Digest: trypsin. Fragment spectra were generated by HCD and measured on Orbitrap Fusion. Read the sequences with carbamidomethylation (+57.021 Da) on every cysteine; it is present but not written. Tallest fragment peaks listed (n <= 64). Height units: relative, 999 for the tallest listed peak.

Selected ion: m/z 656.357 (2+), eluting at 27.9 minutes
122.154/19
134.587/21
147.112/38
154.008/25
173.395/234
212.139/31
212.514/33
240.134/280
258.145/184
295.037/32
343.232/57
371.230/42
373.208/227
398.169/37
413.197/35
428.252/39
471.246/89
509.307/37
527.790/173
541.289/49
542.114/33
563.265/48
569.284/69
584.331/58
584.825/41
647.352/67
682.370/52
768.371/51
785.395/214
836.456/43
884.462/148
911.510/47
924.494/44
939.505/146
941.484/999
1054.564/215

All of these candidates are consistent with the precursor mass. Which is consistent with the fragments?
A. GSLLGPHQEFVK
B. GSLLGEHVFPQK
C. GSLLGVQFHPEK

Answer: C, GSLLGVQFHPEK.

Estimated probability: 99%
Fragment matches:
147.112 y1+
240.134 b3-H2O+
258.145 b3+
343.232 a4+
371.230 b4+
373.208 y3+
428.252 b5+
471.246 y8++
509.307 b6-H2O+
527.790 y9++
584.331 y10++
647.352 precursor-H2O++
768.371 y6-NH3+
785.395 y6+
884.462 y7+
911.510 a9+
939.505 b9+
941.484 y8+
1054.564 y9+